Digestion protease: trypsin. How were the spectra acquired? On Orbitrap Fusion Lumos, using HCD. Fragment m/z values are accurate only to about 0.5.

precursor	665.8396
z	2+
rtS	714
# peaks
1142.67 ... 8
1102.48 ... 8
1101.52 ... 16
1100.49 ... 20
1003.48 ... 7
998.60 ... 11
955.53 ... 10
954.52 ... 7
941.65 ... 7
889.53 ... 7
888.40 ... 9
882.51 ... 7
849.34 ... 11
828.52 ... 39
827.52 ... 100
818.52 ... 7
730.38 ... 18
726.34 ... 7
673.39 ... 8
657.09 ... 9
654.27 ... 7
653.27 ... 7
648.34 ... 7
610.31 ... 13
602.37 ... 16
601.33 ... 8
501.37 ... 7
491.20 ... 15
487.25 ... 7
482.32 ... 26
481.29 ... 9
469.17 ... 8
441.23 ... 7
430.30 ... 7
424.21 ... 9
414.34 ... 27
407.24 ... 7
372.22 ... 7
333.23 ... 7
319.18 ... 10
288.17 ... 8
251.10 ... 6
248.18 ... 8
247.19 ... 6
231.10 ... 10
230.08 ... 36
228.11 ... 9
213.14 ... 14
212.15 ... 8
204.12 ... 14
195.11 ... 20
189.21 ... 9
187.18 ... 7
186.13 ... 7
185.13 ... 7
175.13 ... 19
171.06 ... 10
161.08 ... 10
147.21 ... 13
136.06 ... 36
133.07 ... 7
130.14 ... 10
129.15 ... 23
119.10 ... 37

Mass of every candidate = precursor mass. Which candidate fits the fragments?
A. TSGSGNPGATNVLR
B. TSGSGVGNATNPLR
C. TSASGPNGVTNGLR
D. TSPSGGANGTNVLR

Answer: A (TSGSGNPGATNVLR).

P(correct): 99%
Ion assignments:
175.13	y1
288.17	y2
501.37	y4
602.37	y5
673.39	y6
730.38	y7
827.52	y8
414.34	y8++
941.65	y9
998.60	y10
1142.67	y12
189.21	b2
333.23	b4
601.33	b7
171.06	b2-H2O
228.11	b3-H2O
372.22	b5-H2O
487.25	b6-NH3
161.08	a2
657.09	precursor-H2O++
828.52	y8 M+1